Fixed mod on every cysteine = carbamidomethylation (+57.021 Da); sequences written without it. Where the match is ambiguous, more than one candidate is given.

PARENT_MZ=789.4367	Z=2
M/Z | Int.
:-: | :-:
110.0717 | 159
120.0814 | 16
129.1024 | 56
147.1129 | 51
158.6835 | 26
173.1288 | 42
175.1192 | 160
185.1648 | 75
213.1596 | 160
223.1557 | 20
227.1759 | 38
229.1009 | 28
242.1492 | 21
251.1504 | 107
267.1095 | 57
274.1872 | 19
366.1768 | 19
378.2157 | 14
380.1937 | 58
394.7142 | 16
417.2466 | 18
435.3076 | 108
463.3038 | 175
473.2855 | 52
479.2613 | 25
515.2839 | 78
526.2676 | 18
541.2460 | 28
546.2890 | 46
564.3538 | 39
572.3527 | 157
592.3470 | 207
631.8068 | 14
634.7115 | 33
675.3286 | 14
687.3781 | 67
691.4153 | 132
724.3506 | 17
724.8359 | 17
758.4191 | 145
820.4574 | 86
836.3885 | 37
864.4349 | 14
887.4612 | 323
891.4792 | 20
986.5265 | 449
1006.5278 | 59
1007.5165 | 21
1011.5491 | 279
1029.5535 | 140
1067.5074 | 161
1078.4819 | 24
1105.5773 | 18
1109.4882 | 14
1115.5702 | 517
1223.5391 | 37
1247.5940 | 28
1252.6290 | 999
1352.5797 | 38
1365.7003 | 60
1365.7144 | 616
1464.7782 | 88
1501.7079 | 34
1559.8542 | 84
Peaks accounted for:
- 175.1192: y1 +R
- 274.1872: y2 +V
- 473.2855: y4 +AQ
- 572.3527: y5 +V
- 687.3781: y6 +D
- 758.4191: y7 +A
- 887.4612: y8 +E
- 986.5265: y9 +V
- 1115.5702: y10 +E
- 1252.6290: y11 +H
- 1365.7144: y12 +L
- 1464.7782: y13 +V
- 213.1596: b2 +IV
- 463.3038: b4 +LH
- 592.3470: b5 +E
- 691.4153: b6 +V
- 820.4574: b7 +E
- 1006.5278: b9 +AD
- 185.1648: a2
- 435.3076: a4
- 564.3538: a5
- 223.1557: internal LH-CO
- 251.1504: internal LH
- 267.1095: internal HE
- 366.1768: internal HEV
- 380.1937: internal LHE
- 479.2613: internal VLHE
- 110.0717: immonium H
Matches:
1) IVLHEVEADVAQVR (confidence 0.99)
Precursor mass error: +1.0 ppm; Intensity explained: 76%; Bond coverage: 12 of 13; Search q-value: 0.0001

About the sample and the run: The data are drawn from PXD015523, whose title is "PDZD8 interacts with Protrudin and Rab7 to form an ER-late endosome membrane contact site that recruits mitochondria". Sample species: Homo sapiens. Digestion of the proteins employed trypsin. Mass spectrometer used: Q Exactive Plus. Fragment m/z values are singly charged equivalents where a charge could be assigned, and as recorded otherwise.